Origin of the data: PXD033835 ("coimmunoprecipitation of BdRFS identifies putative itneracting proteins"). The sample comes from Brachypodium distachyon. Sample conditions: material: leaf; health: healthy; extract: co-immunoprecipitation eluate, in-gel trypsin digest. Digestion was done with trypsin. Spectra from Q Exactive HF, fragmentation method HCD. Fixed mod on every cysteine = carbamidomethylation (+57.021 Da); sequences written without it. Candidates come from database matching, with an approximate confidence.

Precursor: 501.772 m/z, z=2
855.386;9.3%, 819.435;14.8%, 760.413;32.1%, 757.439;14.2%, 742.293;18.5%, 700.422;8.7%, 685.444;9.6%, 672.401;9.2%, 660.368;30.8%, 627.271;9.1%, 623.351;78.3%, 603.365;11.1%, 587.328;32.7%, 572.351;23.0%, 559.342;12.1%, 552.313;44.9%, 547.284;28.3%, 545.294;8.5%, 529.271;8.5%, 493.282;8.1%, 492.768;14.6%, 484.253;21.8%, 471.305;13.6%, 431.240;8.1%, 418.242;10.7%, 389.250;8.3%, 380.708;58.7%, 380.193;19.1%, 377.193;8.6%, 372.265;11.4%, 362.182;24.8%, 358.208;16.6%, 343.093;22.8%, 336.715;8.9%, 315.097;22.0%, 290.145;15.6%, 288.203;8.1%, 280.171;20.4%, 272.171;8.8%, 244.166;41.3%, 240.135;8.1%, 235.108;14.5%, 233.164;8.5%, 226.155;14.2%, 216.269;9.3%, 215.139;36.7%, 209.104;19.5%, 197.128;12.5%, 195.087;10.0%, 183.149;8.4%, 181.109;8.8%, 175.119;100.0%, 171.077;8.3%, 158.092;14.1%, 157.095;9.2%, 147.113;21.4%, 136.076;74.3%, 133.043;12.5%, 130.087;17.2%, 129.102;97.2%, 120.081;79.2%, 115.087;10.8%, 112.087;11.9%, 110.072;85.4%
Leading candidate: EIHAYLTR, probability 0.98
Modifications: none
Calculated mass: 1001.5294 Da
Explained intensity: 44%
Bonds covered: 5 of 7
From protein: Proteasome subunit beta (LOC100831784, I1IRU0)
Position in protein: 107-114
Neutral mass: 1001.529 Da
Order taken from the database: E1-I2, L6-T7
Identified fragments: {"175.119": "y1", "110.072": "imm(H)", "623.351": "y5", "136.076": "imm(Y)", "380.708": "y6^2", "552.313": "y4", "215.139": "a2", "760.413": "y6", "362.182": "b3-H2O", "209.104": "HA internal", "380.193": "b3", "492.768": "precursor-H2O^2", "235.108": "AY internal", "158.092": "y1-NH3", "112.087": "imm(R-NH3)", "181.109": "HA-CO internal", "389.250": "y3"}